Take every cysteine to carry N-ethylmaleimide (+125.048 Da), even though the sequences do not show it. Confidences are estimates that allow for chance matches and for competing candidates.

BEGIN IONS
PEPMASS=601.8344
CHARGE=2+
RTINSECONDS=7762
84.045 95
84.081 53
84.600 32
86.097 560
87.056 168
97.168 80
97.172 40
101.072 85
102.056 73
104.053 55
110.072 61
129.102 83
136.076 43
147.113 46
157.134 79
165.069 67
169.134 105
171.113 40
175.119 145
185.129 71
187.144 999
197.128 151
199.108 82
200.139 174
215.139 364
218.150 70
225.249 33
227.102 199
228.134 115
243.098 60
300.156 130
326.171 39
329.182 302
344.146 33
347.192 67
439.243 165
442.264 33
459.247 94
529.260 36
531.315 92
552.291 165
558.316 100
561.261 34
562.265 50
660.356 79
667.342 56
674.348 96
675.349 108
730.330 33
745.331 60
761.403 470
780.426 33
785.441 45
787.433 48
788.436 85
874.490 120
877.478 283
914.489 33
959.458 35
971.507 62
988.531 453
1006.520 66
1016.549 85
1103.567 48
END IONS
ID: TLNITEAIEAK [0.99]
Modifications: none | Monoisotopic mass: 1201.6554 Da | Bond coverage: 8 of 10 | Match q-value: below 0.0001 | Organism: Drosophila melanogaster | Precursor neutral mass: 1201.654 Da
Marked peaks: 84.045 E-18 immonium, 84.081 K-17 immonium, 86.097 L/I immonium, 87.056 N immonium, 102.056 E immonium, 129.102 y1-18, 147.113 y1, 187.144 a2, 197.128 b2-18, 200.139 y2-18, 215.139 b2, 218.150 y2, 228.134 int LN, 329.182 b3, 347.192 y3, 442.264 b4, 531.315 y5, 660.356 y6, 761.403 y7, 874.490 y8, 971.507 y9-17, 988.531 y9
Probably co-isolated: LADLLLQEER (2+, m/z 600.34): 175.119 y1, 185.129 b2, 300.156 b3, 561.261 y4, 674.348 y5, 787.433 y6

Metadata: The origin of the sample is Drosophila melanogaster. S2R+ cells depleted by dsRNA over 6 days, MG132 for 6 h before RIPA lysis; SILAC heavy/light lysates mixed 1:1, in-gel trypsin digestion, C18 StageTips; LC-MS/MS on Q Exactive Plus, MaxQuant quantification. Recorded for this sample: strain: S2R+; material: cells; genotype: control knockdown (lacZ dsRNA). The digest was prepared with trypsin. Instrument: Q Exactive Plus, HCD.